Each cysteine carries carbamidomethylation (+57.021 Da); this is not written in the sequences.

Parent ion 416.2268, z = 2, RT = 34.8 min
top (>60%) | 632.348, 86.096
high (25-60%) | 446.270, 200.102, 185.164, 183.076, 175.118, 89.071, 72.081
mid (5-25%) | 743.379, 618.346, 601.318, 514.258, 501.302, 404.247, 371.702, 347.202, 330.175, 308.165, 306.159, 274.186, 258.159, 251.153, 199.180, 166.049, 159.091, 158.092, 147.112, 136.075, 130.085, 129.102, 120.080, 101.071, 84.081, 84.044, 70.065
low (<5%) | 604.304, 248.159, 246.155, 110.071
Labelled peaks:
m/z 632.348: y5
m/z 72.081: imm. V
m/z 446.270: y4
m/z 200.102: b2
m/z 183.076: b2-NH3
m/z 175.118: y1
m/z 347.202: y3
m/z 159.091: imm. W
m/z 84.044: imm. Q-NH3
m/z 371.702: y6-H2O++
m/z 330.175: y3-NH3
m/z 743.379: y6-NH3
m/z 158.092: y1-NH3
m/z 101.071: imm. Q
m/z 308.165: y5-NH3++
m/z 246.155: y2
Proposed peptides:
  AQWVTAR (0.99)
Modifications: none
Chemical formula: C37H58N12O10
Precursor error: -1.0 ppm
Bonds covered: 5 of 6
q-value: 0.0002
Protein: NDUFS7 (MEDL_3861, A0A8S3PWV8)
Observed mass: 830.439 Da

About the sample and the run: The sample was obtained from Mytilus edulis. Sample conditions: material: digestive gland mitochondria; extract: phosphoprotein enrichment; treatment: hypoxia-reoxygenation (10 min anoxia, 15 min reoxygenation). The proteins underwent trypsin digestion. Spectra were acquired on Q Exactive.